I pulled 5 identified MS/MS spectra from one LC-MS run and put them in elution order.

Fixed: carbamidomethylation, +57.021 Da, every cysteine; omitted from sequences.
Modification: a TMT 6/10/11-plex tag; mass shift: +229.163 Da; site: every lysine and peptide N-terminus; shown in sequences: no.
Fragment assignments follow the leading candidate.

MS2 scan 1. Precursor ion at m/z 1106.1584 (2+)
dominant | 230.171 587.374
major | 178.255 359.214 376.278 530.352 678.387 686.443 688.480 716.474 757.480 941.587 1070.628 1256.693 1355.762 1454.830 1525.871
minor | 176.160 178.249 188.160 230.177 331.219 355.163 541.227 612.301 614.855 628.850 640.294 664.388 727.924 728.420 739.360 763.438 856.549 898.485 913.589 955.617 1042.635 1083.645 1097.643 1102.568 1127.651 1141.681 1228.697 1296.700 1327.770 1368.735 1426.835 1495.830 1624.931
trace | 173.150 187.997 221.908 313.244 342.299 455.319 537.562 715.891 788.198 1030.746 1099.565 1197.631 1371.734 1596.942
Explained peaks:
376.278: y(1)
530.352: y(3)
587.374: y(4)
686.443: y(5)
757.480: y(6)
856.549: y(7)
955.617: y(8)
1141.681: y(10)
1495.830: y(13)
359.214: b(1)
716.474: b(2)
941.587: b(4)
1070.628: b(5)
1127.651: b(6)
1256.693: b(7)
628.850: b(7)++
1355.762: b(8)
678.387: b(8)++
1454.830: b(9)
727.924: b(9)++
1525.871: b(10)
763.438: b(10)++
1624.931: b(11)
331.219: a(1)
688.480: a(2)
913.589: a(4)
1042.635: a(5)
1228.697: a(7)
1327.770: a(8)
1426.835: a(9)
1596.942: a(11)
1097.643: precursor-NH3++
355.163: int PQE
455.319: int KP
541.227: int PQEGE
640.294: int PQEGEV
230.171: cleaved tag
728.420: b(9)++ isotope
Candidate: EKPQEGEVVAVGPGK, confident, 99%
Molecular formula: C90[13C]12H170N21[15N]3O29; Theoretical neutral mass: 2210.2879 Da; Matched intensity: 84%; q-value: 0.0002; Residues whose order the peaks leave open: P3-Q4, P13-G14

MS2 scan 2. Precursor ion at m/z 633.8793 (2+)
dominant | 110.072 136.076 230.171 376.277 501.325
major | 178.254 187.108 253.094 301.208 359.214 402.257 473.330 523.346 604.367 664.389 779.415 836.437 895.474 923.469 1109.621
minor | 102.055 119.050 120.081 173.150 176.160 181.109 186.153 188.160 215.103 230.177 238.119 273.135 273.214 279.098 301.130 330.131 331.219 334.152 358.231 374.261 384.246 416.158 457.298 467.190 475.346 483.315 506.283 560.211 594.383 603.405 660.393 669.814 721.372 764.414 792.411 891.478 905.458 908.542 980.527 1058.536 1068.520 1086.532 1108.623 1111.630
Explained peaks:
376.277: y(1)
475.346: y(2)
603.405: y(4)
908.542: y(7)
359.214: b(1)
506.283: b(2)
721.372: b(5)
792.411: b(6)
891.478: b(7)
331.219: a(1)
764.414: a(6)
102.055: imm. E
120.081: imm. F
230.171: cleaved tag
Candidate: EFGTGAVK, fairly confident, 90%
Molecular formula: C52[13C]8H97N11[15N]2O16; Theoretical neutral mass: 1265.7385 Da; Matched intensity: 23%; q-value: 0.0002; Residues whose order the peaks leave open: G3-T4

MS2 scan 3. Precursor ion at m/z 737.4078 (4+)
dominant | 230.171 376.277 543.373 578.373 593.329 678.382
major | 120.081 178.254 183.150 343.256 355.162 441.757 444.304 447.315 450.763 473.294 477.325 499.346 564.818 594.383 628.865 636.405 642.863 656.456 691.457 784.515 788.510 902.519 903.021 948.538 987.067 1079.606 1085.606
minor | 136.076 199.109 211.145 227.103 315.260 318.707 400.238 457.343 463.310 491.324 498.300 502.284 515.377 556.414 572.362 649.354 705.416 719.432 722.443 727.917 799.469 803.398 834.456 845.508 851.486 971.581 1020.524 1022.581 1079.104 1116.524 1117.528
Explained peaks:
376.277: y(1)
447.315: y(2)
594.383: y(3)
722.443: y(4)
851.486: y(5)
948.538: y(6)
499.346: b(3)
636.405: b(4)
318.707: b(4)++
799.469: b(5)
400.238: b(5)++
450.763: b(6)++
564.818: b(8)++
593.329: b(9)++
642.863: b(10)++
678.382: b(11)++
727.917: b(12)++
705.416: y(4)-NH3
834.456: y(5)-NH3
441.757: b(6)-H2O++
498.300: b(7)-H2O++
355.162: int PEQ
120.081: imm. F
136.076: imm. Y
230.171: cleaved tag
Candidate: VGLHYTIDGVAVIEASGSPEQFAK, confident, 99%
Molecular formula: C128[13C]8H214N30[15N]2O40; Theoretical neutral mass: 2945.5904 Da; Matched intensity: 44%; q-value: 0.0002; Residues whose order the peaks leave open: V1-L3, I7-D8, I13-S18

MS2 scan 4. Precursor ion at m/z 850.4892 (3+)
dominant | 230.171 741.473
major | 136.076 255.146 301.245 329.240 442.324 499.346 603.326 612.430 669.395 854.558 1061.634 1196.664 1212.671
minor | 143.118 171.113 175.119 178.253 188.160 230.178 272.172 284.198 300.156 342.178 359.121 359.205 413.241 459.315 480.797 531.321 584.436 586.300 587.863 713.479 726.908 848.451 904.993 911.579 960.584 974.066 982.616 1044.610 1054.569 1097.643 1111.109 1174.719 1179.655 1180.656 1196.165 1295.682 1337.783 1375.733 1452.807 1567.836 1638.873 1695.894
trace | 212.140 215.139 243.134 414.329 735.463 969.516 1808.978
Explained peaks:
175.119: y(1)
272.172: y(2)
359.205: y(3)
603.326: y(5)
960.584: y(6)
480.797: y(6)++
1061.634: y(7)
531.321: y(7)++
1174.719: y(8)
587.863: y(8)++
1337.783: y(9)
669.395: y(9)++
1452.807: y(10)
726.908: y(10)++
1567.836: y(11)
1638.873: y(12)
1695.894: y(13)
848.451: y(13)++
1808.978: y(14)
904.993: y(14)++
969.516: y(15)++
1054.569: y(17)++
1111.109: y(18)++
329.240: b(1)
442.324: b(2)
499.346: b(3)
612.430: b(4)
741.473: b(5)
854.558: b(6)
911.579: b(7)
982.616: b(8)
1097.643: b(9)
1212.671: b(10)
1375.733: b(11)
974.066: b(14)++
255.146: y(2)-NH3
342.178: y(3)-NH3
586.300: y(5)-NH3
1044.610: y(7)-NH3
1179.655: b(18)-NH3++
301.245: a(1)
414.329: a(2)
584.436: a(4)
713.479: a(5)
143.118: int LG-CO
171.113: int LG
215.139: int IT
243.134: int LE
284.198: int LGL
300.156: int GLE
359.121: int GADD
413.241: int LGLE
459.315: int TK
735.463: int YITK
136.076: imm. Y
230.171: cleaved tag
Candidate: VLGLEIGADDYITKPFSPR, fairly confident, 95%; VIGLELGADDYITKPFSPR, doubtful, 5%
Molecular formula: C112[13C]8H191N25[15N]2O33; Theoretical neutral mass: 2548.4307 Da; Matched intensity: 93%; Residues whose order the peaks leave open: P15-F16

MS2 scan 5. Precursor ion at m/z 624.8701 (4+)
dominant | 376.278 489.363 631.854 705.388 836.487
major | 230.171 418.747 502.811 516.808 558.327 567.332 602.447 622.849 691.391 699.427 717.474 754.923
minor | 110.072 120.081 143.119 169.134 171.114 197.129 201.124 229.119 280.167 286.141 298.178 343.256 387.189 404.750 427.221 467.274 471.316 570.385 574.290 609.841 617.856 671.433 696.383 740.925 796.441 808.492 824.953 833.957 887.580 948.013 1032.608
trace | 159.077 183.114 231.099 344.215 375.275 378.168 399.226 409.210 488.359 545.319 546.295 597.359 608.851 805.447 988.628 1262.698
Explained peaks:
376.278: y(1)
489.363: y(2)
602.447: y(3)
717.474: y(4)
887.580: y(6)
988.628: y(7)
343.256: b(1)
471.316: b(2)
570.385: b(3)
699.427: b(4)
836.487: b(5)
418.747: b(5)++
467.274: b(6)++
1032.608: b(7)
516.808: b(7)++
567.332: b(8)++
1262.698: b(9)
631.854: b(9)++
705.388: b(10)++
754.923: b(11)++
805.447: b(12)++
833.957: b(13)++
948.013: b(15)++
558.327: b(8)-H2O++
622.849: b(9)-H2O++
696.383: b(10)-H2O++
796.441: b(12)-H2O++
824.953: b(13)-H2O++
671.433: a(4)
808.492: a(5)
143.119: int GI-CO
159.077: int TG
169.134: int PV-CO
171.114: int GI
183.114: int VT-H2O
197.129: int PV
201.124: int VT
229.119: int VE
231.099: int TE
280.167: int PVT-H2O
286.141: int GID
298.178: int PVT
378.168: int TEF
387.189: int TGID
399.226: int GIDL
427.221: int PVTE
574.290: int PVTEF
110.072: imm. H
120.081: imm. F
230.171: cleaved tag
Candidate: IQVEHPVTEFVTGIDLLK, confident, 99%
Molecular formula: C110[13C]8H192N24[15N]2O32; Theoretical neutral mass: 2495.4405 Da; Matched intensity: 90%; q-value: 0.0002; Residues whose order the peaks leave open: none

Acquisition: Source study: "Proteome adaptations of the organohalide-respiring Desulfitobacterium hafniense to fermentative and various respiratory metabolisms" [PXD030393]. Sample from Desulfitobacterium hafniense DCB-2. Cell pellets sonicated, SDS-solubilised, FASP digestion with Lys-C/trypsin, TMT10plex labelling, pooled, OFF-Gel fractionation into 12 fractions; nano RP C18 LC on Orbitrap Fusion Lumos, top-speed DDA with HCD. Conditions of this sample: strain: DCB-2; material: cells; extract: OFF-Gel peptide fraction; fraction: 02. Cleaved with trypsin. Acquisition: HCD on Orbitrap Fusion Lumos.